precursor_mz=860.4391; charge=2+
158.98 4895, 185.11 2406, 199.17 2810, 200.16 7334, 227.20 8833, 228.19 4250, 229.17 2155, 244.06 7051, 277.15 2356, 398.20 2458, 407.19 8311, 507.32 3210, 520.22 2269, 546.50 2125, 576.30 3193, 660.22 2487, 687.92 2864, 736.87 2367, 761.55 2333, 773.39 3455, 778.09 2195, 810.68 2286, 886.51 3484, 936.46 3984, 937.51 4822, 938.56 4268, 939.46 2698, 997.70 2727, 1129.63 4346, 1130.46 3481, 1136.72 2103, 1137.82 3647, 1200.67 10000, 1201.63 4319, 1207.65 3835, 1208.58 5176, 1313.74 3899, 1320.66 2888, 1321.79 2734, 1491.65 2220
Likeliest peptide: WGYIADQILNENGVK
Assignment confidence: 99%
Chemical formula: C78H118N20O24 | Theoretical neutral mass: 1718.8628 Da | Mass error: +0.5 ppm | Explained intensity: 36% | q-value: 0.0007 | Species: Ruminiclostridium cellulolyticum | Neutral mass: 1718.864 Da | Cleavage: one end was not made by the enzyme | Order not fixed by the main ion series: W1-G2, D6-Q7, E11-K15
Explained peaks:
| m/z | ion |
|---|---|
| 546.50 | y5 |
| 660.22 | y6 +N |
| 773.39 | y7 +L |
| 886.51 | y8 +I |
| 1129.63 | y10 +DQ |
| 1200.67 | y11 +A |
| 1313.74 | y12 +I |
| 244.06 | b2 +WG |
| 407.19 | b3 +Y |
| 520.22 | b4 +I |
| 1130.46 | y10 iso1 |
| 1201.63 | y11 iso1 |

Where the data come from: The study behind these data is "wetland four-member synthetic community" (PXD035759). Conditions of this sample: organism: Ruminiclostridium cellulolyticum + Desulfovibrio vulgaris + Methanospirillum hungatei + Methanosaeta concilii; strain: H10 + Hildenborough + JF-1 + GP6; material: cells (quad-culture cell pellet); medium: modified VM medium with 10 g/L cellulose. Peptides were produced with trypsin as the protease. Spectra were recorded on LTQ Orbitrap Elite using HCD fragmentation. Fragment masses are of low resolution, good to about 0.5 m/z.